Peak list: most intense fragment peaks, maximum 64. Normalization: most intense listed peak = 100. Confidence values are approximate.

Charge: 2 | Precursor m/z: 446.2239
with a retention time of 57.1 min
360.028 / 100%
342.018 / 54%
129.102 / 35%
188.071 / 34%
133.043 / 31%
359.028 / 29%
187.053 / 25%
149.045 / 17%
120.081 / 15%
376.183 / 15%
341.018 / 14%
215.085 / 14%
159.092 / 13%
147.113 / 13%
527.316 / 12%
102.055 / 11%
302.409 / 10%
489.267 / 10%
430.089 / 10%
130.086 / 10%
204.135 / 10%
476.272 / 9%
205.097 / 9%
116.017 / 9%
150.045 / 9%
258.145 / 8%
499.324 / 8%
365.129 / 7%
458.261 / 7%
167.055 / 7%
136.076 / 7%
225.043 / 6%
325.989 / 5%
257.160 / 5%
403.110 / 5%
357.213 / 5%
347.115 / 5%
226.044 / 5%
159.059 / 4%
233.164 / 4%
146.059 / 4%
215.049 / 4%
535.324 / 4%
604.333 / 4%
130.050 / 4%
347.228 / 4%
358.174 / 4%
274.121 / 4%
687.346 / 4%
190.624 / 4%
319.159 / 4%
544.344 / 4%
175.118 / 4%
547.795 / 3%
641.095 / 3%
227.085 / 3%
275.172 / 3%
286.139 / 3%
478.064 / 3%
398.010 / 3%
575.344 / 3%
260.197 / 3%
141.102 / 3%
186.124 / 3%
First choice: no confident match

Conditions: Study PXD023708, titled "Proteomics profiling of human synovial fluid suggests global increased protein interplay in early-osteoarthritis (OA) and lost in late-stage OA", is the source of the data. In terms of species, the sample is from Homo sapiens. Sample details: material: synovial fluid; clinical group: knee osteoarthritis. The digest was prepared with trypsin. For these measurements the instrument was Q Exactive HF-X and fragmentation was done by HCD.